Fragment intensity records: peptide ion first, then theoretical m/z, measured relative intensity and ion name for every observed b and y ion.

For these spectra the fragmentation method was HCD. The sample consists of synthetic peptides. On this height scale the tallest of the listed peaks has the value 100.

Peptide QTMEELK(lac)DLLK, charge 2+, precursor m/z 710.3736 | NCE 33
    147.1128 = 95% [y1]
    230.1135 = 44% [b2]
    260.1969 = 40% [y2]
    373.2809 = 42% [y3]
    488.3079 = 68% [y4]
    688.4240 = 85% [y5]
    801.5081 = 100% [y6]
    930.5506 = 96% [y7]
    1059.5933 = 95% [y8]
    1190.6337 = 84% [y9]
    1291.6814 = 13% [y10]

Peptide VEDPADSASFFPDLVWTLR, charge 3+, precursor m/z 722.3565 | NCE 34
    175.1190 = 17% [y1]
    229.1183 = 13% [b2]
    288.2030 = 4% [y2]
    344.1452 = 8% [b3]
    389.2507 = 5% [y3]
    500.2847 = 12% [y8^2+]
    573.8190 = 3% [y9^2+]
    575.3300 = 40% [y4]
    627.2620 = 9% [b6]
    674.3984 = 16% [y5]
    714.2941 = 5% [b7]
    785.3312 = 7% [b8]
    787.4825 = 28% [y6]
    872.3632 = 9% [b9]
    902.5094 = 20% [y7]
    999.5622 = 100% [y8]
    1019.4316 = 7% [b10]
    1146.6306 = 15% [y9]
    1380.7311 = 5% [y11]

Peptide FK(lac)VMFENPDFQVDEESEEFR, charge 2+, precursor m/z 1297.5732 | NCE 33
    175.1190 = 19% [y1]
    322.1874 = 16% [y2]
    348.1918 = 100% [b2]
    447.2602 = 72% [b3]
    451.2299 = 10% [y3]
    578.3007 = 13% [b4]
    667.3046 = 18% [y5]
    796.3472 = 12% [y6]
    925.3898 = 27% [y7]
    1040.4167 = 27% [y8]
    1139.4851 = 27% [y9]
    1267.5437 = 27% [y10]
    1414.6121 = 26% [y11]
    1626.6918 = 65% [y13]
    1740.7347 = 17% [y14]
    1869.7773 = 12% [y15]